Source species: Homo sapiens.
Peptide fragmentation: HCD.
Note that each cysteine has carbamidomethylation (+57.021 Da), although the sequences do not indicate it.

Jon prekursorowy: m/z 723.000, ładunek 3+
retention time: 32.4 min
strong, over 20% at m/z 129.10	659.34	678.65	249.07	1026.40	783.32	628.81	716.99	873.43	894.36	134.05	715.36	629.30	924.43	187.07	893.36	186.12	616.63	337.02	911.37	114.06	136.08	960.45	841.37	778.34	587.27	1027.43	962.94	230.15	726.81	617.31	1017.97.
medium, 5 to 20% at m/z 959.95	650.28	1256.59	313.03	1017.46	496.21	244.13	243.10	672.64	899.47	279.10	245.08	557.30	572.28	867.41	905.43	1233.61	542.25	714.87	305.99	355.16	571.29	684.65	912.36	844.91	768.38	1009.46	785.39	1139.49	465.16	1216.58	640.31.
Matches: {"[Acetyl]-AEDKTKPSELDQGKYDADD": 0.99}
Theoretical neutral mass: 2165.9601 Da
Cleavages seen: 14 of 18
Residues the ladder does not order: P7-E9, G13-K14, Y15-D16
Peak labels: 114.06 -> b1 | 134.05 -> y1 | 136.08 -> Y immonium | 186.12 -> internal GK | 187.07 -> internal DA | 230.15 -> internal KT | 243.10 -> b2 | 244.13 -> internal DK | 245.08 -> internal ED | 249.07 -> y2 | 279.10 -> internal YD | 465.16 -> internal YDAD | 542.25 -> internal PSELD | 571.29 -> b10(2+) | 587.27 -> b5 | 628.81 -> b11(2+) | 715.36 -> b6 | 716.99 -> prec-H2O(3+) | 726.81 -> y13(2+) | 783.32 -> y7 | 785.39 -> b14(2+) | 841.37 -> y15(2+) | 893.36 -> y8-H2O | 894.36 -> y8-NH3 | 905.43 -> y16(2+) | 911.37 -> y8 | 924.43 -> b16(2+) | 959.95 -> b17(2+) | 960.45 -> b17(2+)+i | 962.94 -> y17(2+) | 1017.46 -> b18(2+) | 1017.97 -> b18(2+)+i | 1026.40 -> y9 | 1139.49 -> y10 | 1256.59 -> b11